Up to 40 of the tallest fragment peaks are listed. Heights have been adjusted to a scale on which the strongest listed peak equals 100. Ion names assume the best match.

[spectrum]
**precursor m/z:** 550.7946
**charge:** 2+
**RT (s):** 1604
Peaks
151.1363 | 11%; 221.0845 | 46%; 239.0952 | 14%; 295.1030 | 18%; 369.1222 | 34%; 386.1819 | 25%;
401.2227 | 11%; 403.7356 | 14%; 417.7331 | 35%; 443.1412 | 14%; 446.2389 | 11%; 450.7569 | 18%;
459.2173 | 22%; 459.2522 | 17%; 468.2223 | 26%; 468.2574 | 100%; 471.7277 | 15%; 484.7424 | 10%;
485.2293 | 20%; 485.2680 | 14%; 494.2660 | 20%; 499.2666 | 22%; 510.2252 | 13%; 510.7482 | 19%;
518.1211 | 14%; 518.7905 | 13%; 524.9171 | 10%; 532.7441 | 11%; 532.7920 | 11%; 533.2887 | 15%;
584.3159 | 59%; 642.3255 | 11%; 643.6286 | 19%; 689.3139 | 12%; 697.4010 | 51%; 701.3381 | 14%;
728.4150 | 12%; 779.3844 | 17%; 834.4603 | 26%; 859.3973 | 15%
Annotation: 468.2574 b8^2+, 584.3159 b5, 697.4010 b6, 417.7331 b7^2+, 834.4603 b7, 386.1819 y3-H2O, 499.2666 y4-H2O, 459.2522 b8-H2O^2+
Best match: VRAQELHTF
Posterior probability: 95%
Chemical formula: C49H77N15O14; Monoisotopic mass: 1099.5774 Da; Precursor mass error: -2.5 ppm; Explained intensity: 39%; Cleavages seen: 4 of 8; Protein: Ubiquitin-like FUBI-ribosomal protein eS30 fusion protein (FAU, P62861); Position in protein: 5-13; Precursor neutral mass: 1099.575 Da; Order not fixed by the main ion series: V1-E5

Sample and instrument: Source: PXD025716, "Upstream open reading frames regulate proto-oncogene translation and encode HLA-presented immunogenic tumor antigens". This one is from Homo sapiens. No digest: the peptides were measured without adding a protease. Tandem mass spectra were obtained by CID.